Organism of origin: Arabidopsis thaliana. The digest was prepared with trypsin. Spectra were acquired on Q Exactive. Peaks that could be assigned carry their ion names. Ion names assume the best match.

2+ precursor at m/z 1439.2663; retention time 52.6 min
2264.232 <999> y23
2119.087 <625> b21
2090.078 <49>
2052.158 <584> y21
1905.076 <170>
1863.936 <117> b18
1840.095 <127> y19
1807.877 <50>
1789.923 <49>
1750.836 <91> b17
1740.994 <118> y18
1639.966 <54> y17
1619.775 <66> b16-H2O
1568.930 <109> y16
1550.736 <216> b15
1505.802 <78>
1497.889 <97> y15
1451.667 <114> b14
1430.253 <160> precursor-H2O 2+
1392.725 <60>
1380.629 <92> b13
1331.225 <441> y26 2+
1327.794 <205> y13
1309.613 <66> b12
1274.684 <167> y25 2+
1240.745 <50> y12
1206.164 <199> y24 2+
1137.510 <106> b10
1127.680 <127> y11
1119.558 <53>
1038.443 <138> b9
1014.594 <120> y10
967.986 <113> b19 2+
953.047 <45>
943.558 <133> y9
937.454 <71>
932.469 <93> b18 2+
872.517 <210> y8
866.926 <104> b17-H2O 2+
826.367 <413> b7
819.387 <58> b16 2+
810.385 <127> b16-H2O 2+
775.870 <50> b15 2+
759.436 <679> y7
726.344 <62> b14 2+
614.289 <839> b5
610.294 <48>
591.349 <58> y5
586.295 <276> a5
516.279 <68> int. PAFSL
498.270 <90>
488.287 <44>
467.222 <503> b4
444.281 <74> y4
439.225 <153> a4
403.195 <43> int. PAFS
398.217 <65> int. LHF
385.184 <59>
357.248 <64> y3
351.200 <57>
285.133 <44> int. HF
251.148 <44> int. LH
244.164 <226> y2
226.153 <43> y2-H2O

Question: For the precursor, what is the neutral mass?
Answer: 2876.518 Da, where the mass equals 2 times (m/z − 1.00728).

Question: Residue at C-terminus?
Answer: K, lysine.

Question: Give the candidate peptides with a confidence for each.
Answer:
- TDLHFPDPDVTAAAVSILAALPAFSLPK (confidence 99%)

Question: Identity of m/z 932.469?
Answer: m/z 932.469 = b18 2+; the first 18 residues (TDLHFPDPDVTAAAVSIL), charge 2+.

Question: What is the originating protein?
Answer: Protein TPLATE (TPLATE, F4J8D3), residues 84 to 111 (other genes whose proteins hold it: 1).